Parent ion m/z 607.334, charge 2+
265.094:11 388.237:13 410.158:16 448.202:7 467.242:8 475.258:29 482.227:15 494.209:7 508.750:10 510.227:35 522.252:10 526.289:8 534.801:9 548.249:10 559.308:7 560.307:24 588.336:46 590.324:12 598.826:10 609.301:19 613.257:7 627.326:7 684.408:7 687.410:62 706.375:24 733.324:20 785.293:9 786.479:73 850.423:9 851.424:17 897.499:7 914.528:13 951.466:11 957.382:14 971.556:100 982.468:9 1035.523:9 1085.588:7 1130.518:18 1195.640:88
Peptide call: QNGQVVLSGVGR [secure]
Molecular formula: C50H88N18O17
Precursor neutral mass: 1212.653 Da
Stretches of unproven order: G9-R12
Assignments:
ion	m/z
y4	388.24
y5	475.26
b5-NH3	510.23
y11-NH3^2	534.80
y6	588.34
p-NH3^2	598.83
b6-NH3	609.30
y7	687.41
y8	786.48
y9-NH3	897.50
y9	914.53
y10	971.56
y11	1085.59

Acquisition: Digestion enzyme: trypsin. The instrument was timsTOF Pro.